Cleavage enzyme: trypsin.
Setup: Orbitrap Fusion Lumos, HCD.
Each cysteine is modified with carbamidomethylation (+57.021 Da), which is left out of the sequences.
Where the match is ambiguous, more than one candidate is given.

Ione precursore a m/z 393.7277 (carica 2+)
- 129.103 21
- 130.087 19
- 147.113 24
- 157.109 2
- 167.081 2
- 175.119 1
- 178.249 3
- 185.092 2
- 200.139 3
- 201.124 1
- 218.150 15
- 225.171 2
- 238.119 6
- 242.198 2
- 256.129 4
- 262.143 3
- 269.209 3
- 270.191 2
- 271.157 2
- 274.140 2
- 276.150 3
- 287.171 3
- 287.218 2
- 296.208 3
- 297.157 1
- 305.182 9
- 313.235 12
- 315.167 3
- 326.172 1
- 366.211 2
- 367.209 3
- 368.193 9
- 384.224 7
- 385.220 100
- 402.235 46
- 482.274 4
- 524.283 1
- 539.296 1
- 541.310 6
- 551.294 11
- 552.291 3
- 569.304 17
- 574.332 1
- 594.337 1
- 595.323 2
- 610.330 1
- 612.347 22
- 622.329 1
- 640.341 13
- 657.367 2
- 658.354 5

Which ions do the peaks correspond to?
y1+ = 147.11 | y2+ = 218.15 | y3+ = 305.18 | y4+ = 402.24 | b2+ = 270.19 | b3+ = 385.22 | b4+ = 482.27 | b5+ = 569.30 | b6+ = 640.34 | y1-H2O+ = 129.10 | y1-NH3+ = 130.09 | y2-H2O+ = 200.14 | y2-NH3+ = 201.12 | y3-H2O+ = 287.17 | y4-H2O+ = 384.22 | b3-H2O+ = 367.21 | b3-NH3+ = 368.19 | b5-H2O+ = 551.29 | b5-H2O++ = 276.15 | b6-H2O+ = 622.33 | a2+ = 242.20 | a5+ = 541.31 | a6+ = 612.35 | internal-PS-H2O = 167.08 | internal-PS = 185.09 | internal-PSA-H2O = 238.12 | internal-PSA = 256.13 | internal-IDP = 326.17

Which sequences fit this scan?
* RIDPSAK (confident)

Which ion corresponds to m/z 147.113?
Peak at m/z 147.113, assigned y1+: the last residue (K), charge 1+.